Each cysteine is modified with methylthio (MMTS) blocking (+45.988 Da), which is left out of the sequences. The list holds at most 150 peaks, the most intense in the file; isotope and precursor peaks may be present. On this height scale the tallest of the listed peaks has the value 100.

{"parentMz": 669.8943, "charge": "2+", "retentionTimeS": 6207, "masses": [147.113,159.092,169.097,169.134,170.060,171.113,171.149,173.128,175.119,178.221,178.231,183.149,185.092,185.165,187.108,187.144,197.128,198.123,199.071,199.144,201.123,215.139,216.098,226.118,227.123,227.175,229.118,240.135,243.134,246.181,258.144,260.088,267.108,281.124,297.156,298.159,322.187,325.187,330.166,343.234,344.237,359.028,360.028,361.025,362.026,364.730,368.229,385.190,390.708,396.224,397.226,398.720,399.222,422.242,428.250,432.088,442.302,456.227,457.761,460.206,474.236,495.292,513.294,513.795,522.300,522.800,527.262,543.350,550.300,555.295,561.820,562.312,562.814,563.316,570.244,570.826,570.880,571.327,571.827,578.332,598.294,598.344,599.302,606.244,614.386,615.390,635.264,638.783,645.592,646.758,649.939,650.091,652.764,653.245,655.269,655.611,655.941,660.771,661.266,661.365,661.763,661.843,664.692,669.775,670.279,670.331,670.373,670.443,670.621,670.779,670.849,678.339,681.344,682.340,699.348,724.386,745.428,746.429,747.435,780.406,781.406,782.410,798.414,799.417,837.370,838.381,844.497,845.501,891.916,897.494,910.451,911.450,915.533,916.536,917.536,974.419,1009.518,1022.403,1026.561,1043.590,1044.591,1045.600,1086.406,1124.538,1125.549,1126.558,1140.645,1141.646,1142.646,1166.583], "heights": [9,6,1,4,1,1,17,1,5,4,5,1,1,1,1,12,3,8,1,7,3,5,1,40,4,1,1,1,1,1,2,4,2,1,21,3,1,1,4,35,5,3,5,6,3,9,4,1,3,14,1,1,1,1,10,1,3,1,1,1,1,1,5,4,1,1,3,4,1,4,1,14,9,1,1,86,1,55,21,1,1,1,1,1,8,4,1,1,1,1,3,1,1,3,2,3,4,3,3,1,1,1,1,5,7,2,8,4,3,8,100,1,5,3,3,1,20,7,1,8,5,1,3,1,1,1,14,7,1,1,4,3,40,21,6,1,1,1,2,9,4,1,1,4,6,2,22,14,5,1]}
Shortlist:
  VVPQAVMATVPVK, probability 99%
Chemical formula: C61H107N15O16S
Bond coverage: 11 of 12
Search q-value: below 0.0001
Source protein: Nuclear factor related to kappa-B-binding protein (Nfrkb, Q6PIJ4)
Species: Mus musculus
Assignments: 147.113 y1, 246.181 y2, 343.234 y3, 442.302 y4, 543.350 y5, 614.386 y6, 745.428 y7, 844.497 y8, 915.533 y9, 1043.590 y10, 522.300 y10++, 1140.645 y11, 570.826 y11++, 199.144 b2, 495.292 b5, 897.494 b9, 1026.561 y10-NH3, 513.294 y10-H2O++, 561.820 y11-H2O++, 562.312 y11-NH3++, 171.149 a2, 169.134 internal VP-CO, 171.113 internal AV, 173.128 internal TV-CO, 197.128 internal VP, 198.123 internal PQ-CO, 201.123 internal TV, 226.118 internal PQ, 297.156 internal PQA, 325.187 internal VPQ, 396.224 internal VPQA, 527.262 internal PQAVM, 227.123 internal PQ isotope, 298.159 internal PQA isotope, 344.237 y3 isotope, 397.226 internal VPQA isotope, 513.795 y10-H2O++ isotope, 522.800 y10++ isotope, 562.814 y11-NH3++ isotope, 563.316 y11-NH3++ 2nd isotope, 571.327 y11++ isotope, 571.827 y11++ 2nd isotope, 615.390 y6 isotope, 746.429 y7 isotope, 747.435 y7 2nd isotope, 845.501 y8 isotope, 916.536 y9 isotope, 917.536 y9 2nd isotope, 1044.591 y10 isotope, 1045.600 y10 2nd isotope, 1141.646 y11 isotope, 1142.646 y11 2nd isotope

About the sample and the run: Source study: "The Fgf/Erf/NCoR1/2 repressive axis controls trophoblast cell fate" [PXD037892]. Sampled organism(s): Mus musculus. Conditions of this sample: strain: TSGFP trophoblast stem cell line; material: trophoblast stem cells; genotype: Tbl1x-3xFlag overexpression; treatment: PD0325901; dose: 3 µM; extract: anti-FLAG co-immunoprecipitation of nuclear extract, on-bead digest; method: Orbitrap Fusion Lumos. Protein cleavage by trypsin. Fragmentation by HCD.